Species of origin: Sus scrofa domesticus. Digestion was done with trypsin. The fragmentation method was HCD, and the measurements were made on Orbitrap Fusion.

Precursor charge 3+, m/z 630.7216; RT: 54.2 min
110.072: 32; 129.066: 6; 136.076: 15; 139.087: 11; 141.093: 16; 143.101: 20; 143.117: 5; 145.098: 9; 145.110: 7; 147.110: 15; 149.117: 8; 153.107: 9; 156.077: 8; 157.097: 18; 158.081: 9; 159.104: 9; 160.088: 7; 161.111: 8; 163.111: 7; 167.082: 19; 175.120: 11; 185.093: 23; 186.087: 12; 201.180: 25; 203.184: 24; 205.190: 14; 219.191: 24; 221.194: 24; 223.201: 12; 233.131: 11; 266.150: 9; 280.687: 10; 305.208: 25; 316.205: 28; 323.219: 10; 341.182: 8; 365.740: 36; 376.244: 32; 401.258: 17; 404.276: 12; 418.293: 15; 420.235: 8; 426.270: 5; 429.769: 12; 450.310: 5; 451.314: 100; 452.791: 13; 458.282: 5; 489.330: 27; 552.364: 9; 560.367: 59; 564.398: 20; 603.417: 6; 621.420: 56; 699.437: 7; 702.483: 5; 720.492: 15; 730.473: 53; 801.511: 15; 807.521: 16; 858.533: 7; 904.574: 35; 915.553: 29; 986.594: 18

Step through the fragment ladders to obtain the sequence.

For the precursor at m/z 630.7216 in charge state 3+, the neutral mass is 1889.143 Da.

y series | from C-terminus | start H2O + H+ (19.018):
y1 451.314: +432.296 = K(+304.21)
y2 564.398: +113.084 = L/I
y3 621.420: +57.022 = G
y4 720.492: +99.072 = V
y5 807.521: +87.029 = S
y6 904.574: +97.053 = P
Delta (MH+ - last y): 985.58 = residues not identified by this step

b series, reading in from the N-terminus, initial value a proton (1.007):
b1 376.244: +375.237 = A with the terminal +304.21
b2 489.330: +113.086 = L/I
b3 560.367: +71.037 = A
b5 730.473: +170.106 = a gap, perhaps A + V, or G + L/I
b6 801.511: +71.038 = A
b7 858.533: +57.022 = G
b8 915.553: +57.020 = G
b9 986.594: +71.041 = A

Sequence with mass gaps: (itraq8)-ALA[170.106]AGGAPSVGLK(itraq8). Each L may be isoleucine.

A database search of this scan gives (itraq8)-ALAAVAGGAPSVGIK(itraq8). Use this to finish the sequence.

The gap of 170.106 is AV, calculated 170.106.
Total: 1889.156 Da calculated, 1889.143 Da from the precursor.

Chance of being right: 0.99
Peak identities:
- 129.066: internal AG
- 157.097: internal VG
- 167.082: internal PS-H2O
- 185.093: internal PS
- 186.087: internal AGG
- 341.182: internal PSVG
- 376.244: b1+
- 451.314: y1+
- 452.791: y6++
- 489.330: b2+
- 560.367: b3+
- 564.398: y2+
- 621.420: y3+
- 702.483: y4-H2O+
- 720.492: y4+
- 730.473: b5+
- 801.511: b6+
- 807.521: y5+
- 858.533: b7+
- 904.574: y6+
- 915.553: b8+
- 986.594: b9+